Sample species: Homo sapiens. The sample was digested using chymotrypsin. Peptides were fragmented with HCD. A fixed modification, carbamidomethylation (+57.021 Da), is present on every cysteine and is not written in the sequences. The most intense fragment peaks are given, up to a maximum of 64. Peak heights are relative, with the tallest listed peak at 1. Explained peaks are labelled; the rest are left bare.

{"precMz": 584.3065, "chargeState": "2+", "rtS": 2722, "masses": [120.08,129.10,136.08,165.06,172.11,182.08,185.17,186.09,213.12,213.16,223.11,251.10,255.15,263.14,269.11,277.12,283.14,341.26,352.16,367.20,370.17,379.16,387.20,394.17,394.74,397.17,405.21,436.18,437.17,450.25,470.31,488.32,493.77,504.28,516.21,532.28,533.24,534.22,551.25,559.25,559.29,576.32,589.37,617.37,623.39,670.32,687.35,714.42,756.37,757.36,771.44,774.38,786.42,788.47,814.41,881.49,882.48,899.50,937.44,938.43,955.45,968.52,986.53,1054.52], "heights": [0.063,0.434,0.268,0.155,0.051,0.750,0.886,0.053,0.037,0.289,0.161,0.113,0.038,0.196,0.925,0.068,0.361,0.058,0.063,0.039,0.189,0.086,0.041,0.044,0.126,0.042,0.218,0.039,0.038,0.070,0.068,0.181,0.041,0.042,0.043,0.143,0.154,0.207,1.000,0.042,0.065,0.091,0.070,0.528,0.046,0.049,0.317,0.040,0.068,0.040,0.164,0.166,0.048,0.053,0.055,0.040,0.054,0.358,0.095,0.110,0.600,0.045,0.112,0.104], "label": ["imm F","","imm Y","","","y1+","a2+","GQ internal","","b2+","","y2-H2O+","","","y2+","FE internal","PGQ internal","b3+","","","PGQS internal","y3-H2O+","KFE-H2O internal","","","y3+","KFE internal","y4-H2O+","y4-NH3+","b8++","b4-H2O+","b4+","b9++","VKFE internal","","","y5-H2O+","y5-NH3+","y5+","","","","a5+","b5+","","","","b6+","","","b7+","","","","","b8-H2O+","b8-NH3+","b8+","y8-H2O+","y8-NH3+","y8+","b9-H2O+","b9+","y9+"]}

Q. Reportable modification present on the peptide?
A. Negative.

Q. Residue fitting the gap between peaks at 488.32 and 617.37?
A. The match is glutamate (E): gap 129.05, residue mass 129.04.

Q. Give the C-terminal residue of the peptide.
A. It is tyrosine (Y).

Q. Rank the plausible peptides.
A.
1. LVKFEPGQSY (confidence 0.99)

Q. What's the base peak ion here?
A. It is y5+ at m/z 551.25: the last 5 residues (PGQSY), charge 1+.

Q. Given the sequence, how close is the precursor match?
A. Taking 584.3059 as the calculated m/z, the error equals +1.1 ppm.

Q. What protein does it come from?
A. Collagen alpha-1(VI) chain (COL6A1, P12109), residues 650 to 659.